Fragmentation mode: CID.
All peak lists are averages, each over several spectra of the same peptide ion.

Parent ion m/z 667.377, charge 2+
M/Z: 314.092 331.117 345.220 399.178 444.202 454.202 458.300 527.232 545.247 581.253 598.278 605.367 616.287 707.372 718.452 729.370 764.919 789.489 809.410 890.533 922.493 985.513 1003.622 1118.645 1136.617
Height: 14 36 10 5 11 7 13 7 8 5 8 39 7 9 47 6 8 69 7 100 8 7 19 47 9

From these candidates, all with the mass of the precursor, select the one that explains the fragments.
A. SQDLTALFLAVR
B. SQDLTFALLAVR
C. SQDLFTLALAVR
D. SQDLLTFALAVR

SQDLTALFLAVR (A). Matched b and y ions per candidate: 13 for A, 9 for B, 7 for C and 7 for D.

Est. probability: 99%
Identified fragments: 314.092 -> b3-NH3, 331.117 -> b3, 345.220 -> y3, 444.202 -> b4, 458.300 -> y4, 527.232 -> b5-H2O, 545.247 -> b5, 598.278 -> b6-H2O, 605.367 -> y5, 616.287 -> b6, 718.452 -> y6, 729.370 -> b7, 789.489 -> y7, 890.533 -> y8, 1003.622 -> y9, 1118.645 -> y10